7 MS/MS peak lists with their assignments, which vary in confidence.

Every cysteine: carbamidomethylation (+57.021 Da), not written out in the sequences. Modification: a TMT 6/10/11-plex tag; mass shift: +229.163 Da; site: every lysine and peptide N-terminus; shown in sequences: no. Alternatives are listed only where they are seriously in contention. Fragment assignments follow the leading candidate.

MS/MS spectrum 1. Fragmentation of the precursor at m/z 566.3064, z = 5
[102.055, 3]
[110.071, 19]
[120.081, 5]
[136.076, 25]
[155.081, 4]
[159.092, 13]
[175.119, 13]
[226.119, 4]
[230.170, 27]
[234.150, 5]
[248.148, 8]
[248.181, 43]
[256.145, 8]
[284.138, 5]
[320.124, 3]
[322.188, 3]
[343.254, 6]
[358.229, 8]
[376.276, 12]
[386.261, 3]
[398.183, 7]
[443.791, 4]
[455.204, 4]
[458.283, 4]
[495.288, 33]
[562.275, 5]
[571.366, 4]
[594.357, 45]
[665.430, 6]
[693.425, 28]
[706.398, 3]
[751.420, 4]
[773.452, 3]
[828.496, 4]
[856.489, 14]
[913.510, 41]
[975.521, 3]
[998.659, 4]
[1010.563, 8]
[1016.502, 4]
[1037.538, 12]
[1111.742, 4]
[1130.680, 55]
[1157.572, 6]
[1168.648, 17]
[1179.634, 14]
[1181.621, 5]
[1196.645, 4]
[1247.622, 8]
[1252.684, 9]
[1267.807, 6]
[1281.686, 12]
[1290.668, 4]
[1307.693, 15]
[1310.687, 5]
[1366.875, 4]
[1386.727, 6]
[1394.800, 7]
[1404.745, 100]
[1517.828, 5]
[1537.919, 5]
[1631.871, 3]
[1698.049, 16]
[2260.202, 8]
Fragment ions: none
Potential peptides: no peptide assigned

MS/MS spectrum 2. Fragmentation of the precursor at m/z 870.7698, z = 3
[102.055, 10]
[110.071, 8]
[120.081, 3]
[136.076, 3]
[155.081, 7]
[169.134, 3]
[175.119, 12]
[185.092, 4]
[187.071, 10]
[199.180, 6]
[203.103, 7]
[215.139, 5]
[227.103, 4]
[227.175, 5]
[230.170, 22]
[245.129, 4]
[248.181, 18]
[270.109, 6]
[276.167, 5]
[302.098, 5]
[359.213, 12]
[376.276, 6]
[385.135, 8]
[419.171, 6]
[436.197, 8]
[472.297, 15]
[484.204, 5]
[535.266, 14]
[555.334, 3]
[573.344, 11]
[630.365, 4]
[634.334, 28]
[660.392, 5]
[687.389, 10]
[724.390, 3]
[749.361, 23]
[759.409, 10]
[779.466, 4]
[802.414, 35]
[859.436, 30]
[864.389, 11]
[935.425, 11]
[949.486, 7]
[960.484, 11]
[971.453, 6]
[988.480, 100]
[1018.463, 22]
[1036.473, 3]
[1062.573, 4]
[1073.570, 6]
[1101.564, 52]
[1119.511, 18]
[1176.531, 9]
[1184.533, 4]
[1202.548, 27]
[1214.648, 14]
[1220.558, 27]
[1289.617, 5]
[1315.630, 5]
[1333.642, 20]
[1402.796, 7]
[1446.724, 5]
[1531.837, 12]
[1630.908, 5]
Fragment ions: none
Potential peptides: none found

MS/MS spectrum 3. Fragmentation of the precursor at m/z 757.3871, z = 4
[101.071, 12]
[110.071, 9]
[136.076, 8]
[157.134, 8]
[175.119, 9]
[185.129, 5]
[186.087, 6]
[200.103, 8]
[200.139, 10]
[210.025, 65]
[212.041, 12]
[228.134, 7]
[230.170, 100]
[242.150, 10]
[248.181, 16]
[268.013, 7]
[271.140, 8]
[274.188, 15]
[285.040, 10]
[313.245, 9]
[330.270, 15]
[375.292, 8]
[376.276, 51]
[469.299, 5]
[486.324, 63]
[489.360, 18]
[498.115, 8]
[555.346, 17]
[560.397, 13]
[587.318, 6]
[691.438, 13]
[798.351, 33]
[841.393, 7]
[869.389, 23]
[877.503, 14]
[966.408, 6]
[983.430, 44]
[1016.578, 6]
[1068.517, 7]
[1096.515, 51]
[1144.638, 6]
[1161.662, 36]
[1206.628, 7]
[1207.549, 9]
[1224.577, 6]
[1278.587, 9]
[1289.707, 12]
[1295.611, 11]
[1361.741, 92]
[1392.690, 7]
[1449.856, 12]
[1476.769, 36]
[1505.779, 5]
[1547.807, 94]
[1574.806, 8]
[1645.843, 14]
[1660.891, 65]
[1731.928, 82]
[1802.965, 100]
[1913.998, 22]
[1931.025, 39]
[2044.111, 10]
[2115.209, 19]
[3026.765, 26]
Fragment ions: none
Potential peptides: no confident match

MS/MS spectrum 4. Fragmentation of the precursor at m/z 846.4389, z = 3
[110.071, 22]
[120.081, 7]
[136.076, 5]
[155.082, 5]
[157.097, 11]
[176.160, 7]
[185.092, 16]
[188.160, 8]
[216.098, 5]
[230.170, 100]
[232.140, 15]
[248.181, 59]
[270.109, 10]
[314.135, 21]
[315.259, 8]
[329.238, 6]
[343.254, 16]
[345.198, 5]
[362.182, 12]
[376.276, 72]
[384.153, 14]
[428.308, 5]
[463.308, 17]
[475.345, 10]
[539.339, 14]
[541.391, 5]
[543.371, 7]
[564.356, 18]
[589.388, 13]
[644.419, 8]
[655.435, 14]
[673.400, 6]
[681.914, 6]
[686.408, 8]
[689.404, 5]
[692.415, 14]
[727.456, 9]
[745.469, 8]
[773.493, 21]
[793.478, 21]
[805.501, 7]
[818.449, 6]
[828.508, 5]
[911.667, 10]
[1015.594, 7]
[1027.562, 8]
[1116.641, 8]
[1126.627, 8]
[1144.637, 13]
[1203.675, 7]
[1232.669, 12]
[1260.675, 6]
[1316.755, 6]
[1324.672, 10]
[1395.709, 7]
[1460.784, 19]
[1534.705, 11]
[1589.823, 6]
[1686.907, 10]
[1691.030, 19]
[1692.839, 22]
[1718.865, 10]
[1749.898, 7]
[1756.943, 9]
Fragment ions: none
Potential peptides: not identified

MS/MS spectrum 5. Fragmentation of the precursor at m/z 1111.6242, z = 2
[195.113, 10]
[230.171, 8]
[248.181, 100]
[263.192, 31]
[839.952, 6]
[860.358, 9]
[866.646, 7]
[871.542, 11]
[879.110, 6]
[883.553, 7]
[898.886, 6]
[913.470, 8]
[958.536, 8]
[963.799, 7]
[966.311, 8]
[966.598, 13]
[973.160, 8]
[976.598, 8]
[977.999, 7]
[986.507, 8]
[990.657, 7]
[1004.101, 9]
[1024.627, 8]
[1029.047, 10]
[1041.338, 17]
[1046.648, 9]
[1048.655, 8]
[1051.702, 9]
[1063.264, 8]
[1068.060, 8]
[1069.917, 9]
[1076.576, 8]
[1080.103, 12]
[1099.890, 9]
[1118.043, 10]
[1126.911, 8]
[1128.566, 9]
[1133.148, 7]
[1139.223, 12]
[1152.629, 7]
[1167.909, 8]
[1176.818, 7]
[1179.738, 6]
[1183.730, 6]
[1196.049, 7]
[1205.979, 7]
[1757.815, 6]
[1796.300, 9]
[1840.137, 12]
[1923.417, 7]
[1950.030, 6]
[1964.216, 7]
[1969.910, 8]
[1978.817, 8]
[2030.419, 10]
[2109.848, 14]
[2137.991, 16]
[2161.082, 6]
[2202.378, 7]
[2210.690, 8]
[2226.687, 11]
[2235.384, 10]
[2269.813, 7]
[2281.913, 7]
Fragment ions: none
Potential peptides: unknown

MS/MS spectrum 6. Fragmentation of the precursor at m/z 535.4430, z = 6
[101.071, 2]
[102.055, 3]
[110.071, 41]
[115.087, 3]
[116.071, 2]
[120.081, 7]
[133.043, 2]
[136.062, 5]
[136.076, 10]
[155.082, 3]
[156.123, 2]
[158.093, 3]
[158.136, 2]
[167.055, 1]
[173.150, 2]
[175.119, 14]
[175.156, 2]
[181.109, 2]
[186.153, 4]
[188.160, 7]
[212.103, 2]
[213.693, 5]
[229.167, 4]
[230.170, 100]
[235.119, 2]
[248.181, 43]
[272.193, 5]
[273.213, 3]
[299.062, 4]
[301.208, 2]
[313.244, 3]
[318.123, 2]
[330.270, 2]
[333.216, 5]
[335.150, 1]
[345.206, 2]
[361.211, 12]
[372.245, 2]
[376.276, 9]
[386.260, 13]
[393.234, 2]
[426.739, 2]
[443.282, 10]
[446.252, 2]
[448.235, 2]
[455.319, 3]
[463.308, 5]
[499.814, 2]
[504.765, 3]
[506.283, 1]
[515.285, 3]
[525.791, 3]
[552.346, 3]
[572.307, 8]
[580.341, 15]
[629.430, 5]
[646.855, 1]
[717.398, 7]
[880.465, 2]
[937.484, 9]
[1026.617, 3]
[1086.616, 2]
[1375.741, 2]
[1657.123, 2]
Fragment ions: 101.071 imm. Q; 102.055 imm. E; 110.071 imm. H; 120.081 imm. F; 133.043 imm. C(cam); 136.076 imm. Y; 158.093 y1-NH3+; 175.119 y1+; 230.170 tag ion; 273.213 a1+; 301.208 b1+; 318.123 y2-NH3+; 335.150 y2+; 372.245 b2+; 443.282 b3+; 448.235 y3+; 504.765 b8++; 552.346 a4+; 580.341 b4+; 717.398 b5+; 880.465 b6+; 937.484 b7+; 1375.741 y9-CH4SO+
Potential peptides:
  AAAHHYGAQCDKPNKEFM[+15.9949]LCR: secure
Mods: oxidation on M18 | Order not fixed by the main ion series: Q9-M18

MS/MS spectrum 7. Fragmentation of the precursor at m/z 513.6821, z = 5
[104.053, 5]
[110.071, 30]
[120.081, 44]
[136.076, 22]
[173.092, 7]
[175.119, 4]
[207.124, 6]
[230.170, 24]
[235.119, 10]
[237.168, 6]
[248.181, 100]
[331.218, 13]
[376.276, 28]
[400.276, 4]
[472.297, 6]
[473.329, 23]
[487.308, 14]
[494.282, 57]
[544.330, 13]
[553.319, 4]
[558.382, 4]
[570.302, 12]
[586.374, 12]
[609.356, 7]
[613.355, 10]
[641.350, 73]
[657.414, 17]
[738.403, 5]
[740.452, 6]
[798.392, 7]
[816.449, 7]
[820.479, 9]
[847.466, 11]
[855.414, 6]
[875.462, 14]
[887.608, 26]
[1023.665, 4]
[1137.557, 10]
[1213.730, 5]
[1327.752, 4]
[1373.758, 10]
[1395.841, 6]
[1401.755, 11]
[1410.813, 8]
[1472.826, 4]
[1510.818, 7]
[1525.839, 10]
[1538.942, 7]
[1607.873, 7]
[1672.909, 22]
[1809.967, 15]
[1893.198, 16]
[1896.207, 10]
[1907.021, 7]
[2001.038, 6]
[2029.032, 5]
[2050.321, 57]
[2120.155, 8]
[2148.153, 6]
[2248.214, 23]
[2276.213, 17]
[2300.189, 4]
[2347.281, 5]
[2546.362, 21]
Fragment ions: 104.053 imm. M; 230.170 tag ion; 376.276 y1+; 494.282 b7++; 544.330 y7-H2O++; 553.319 y7++; 2120.155 y16+; 2248.214 y17+
Potential peptides:
  SQRVMVGDLEDINEM[+15.9949]IIK: outside chance
  SQRVM[+15.9949]VGDLEDINEMIIK: outside chance
Positional isomers that this scan does not fully resolve.

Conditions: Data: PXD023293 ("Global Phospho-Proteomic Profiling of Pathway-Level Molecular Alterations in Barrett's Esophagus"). Species sampled: Homo sapiens. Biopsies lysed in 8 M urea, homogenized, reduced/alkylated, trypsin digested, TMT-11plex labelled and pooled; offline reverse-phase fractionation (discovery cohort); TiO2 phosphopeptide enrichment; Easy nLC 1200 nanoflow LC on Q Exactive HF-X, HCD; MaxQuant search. enzyme=trypsin. What were the spectra measured on? Q Exactive HF-X. Multiply charged fragments may be listed at their singly charged m/z, since the data were charge-deconvoluted.